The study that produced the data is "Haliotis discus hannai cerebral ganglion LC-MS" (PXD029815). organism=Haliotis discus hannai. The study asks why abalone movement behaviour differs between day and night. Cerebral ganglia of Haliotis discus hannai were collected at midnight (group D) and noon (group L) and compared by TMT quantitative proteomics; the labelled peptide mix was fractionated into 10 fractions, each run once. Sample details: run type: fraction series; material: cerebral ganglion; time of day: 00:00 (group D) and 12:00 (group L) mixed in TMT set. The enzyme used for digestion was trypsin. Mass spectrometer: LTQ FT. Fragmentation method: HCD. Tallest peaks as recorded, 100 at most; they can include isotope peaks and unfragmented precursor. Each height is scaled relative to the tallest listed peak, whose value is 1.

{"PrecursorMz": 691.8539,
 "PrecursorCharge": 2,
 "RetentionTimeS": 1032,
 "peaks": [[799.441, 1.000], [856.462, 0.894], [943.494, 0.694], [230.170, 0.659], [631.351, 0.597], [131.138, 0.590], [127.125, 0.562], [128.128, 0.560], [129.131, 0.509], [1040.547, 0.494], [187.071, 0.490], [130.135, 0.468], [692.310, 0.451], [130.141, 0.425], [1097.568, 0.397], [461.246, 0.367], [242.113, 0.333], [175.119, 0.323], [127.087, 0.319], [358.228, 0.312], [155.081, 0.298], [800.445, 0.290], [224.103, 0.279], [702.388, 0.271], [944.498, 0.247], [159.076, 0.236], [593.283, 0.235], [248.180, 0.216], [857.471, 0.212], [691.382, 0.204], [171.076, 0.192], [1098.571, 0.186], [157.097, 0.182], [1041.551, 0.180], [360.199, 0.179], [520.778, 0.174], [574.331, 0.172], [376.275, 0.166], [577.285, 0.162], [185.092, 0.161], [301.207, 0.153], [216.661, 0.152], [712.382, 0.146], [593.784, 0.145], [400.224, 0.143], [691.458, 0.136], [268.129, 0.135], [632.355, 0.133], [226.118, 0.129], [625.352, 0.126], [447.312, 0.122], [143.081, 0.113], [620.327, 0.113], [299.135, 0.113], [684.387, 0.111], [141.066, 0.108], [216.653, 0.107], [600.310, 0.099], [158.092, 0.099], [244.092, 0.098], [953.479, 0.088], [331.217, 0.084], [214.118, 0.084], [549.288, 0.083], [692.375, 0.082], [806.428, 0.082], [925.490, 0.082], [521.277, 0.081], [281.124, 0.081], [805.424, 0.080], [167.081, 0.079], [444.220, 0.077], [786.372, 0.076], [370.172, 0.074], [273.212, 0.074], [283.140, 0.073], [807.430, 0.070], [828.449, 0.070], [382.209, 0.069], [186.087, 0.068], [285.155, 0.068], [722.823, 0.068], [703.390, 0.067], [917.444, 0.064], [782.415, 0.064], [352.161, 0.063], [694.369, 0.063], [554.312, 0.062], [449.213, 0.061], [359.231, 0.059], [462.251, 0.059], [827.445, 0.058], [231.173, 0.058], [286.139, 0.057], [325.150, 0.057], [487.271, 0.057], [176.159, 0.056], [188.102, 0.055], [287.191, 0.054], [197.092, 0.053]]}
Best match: GEVGPSGPAGLTGQR (0.99)
Modifications: none; Molecular formula: C57H95N19O21; Calculated mass: 1381.6950 Da; Mass error: -1.3 ppm; Backbone bonds with an ion: 12 of 14; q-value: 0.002; Protein: Type I collagen (A0A3G1ZIU1); Residues: 1006-1020; Neutral mass: 1381.693 Da; Residues whose order the peaks leave open: G1-E2, G13-Q14
Marked peaks: y1 = 175.119; y3 = 360.199; y4 = 461.246; y5 = 574.331; y6 = 631.351; y7 = 702.388; y8 = 799.441; y8++ = 400.224; y9 = 856.462; y10 = 943.494; y11 = 1040.547; y11++ = 520.778; y12 = 1097.568; y12++ = 549.288; b2 = 187.071; b3 = 286.139; y1-NH3 = 158.092; y4-NH3 = 444.220; y8-NH3 = 782.415; y10-H2O = 925.490; b3-H2O = 268.129; b4-H2O = 325.150; a2 = 159.076; GP-CO internal = 127.087; GP internal = 155.081; VG internal = 157.097; PS-H2O internal = 167.081; PS internal = 185.092; GQ internal = 186.087; GPS-H2O internal = 224.103; GPA internal = 226.118; GPS internal = 242.113; GPAG internal = 283.140; GPSG internal = 299.135; tag reporter = 127.125; tag reporter = 128.128; tag reporter = 129.131; tag reporter = 130.135; tag reporter = 130.141; tag reporter = 131.138; y4 isotope = 462.251; y11++ isotope = 521.277; y6 isotope = 632.355; y7 isotope = 703.390; y8 isotope = 800.445; y9 isotope = 857.471; y10 isotope = 944.498; y11 isotope = 1041.551; y12 isotope = 1098.571